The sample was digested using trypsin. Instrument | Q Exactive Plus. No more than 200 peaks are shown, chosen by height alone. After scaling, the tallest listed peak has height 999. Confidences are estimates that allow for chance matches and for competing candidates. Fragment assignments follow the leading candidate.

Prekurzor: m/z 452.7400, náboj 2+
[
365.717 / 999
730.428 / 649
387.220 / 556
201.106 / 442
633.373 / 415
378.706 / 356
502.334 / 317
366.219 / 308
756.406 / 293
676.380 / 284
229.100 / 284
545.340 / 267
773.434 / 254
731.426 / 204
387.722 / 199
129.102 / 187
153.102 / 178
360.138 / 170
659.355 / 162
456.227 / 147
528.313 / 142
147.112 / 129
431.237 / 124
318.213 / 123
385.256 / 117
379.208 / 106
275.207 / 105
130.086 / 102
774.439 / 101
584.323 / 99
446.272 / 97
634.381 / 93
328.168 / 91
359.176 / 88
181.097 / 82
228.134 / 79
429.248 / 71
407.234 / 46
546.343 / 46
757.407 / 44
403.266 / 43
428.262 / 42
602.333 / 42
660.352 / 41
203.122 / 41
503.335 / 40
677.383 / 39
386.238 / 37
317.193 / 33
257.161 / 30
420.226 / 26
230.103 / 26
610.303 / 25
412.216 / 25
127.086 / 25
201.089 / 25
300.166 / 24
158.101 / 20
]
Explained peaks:
- 387.22: y6++
- 201.11: a2+
- 378.71: y6-NH3++
- 756.41: y6-NH3+
- 676.38: y5+
- 229.10: b2+
- 545.34: y4+
- 773.43: y6+
- 387.72: y6++ iso1
- 129.10: y1-H2O+
- 360.14: b3+
- 659.36: y5-NH3+
- 456.23: internal PMVQ
- 528.31: y4-NH3+
- 147.11: y1+
- 318.21: y2+
- 379.21: y6-NH3++ iso1
- 130.09: y1-NH3+
- 774.44: y6+ iso1
- 446.27: y3+
- 328.17: internal PMV
- 359.18: internal MVQ
- 228.13: internal VQ
- 429.25: y3-NH3+
- 546.34: y4+ iso1
- 757.41: y6-NH3+ iso1
- 428.26: y3-H2O+
- 677.38: y5+ iso1
- 230.10: b2+ iso1
- 300.17: internal QK(carb)
Best match: MPMVQK(carb)K
Certainty: fair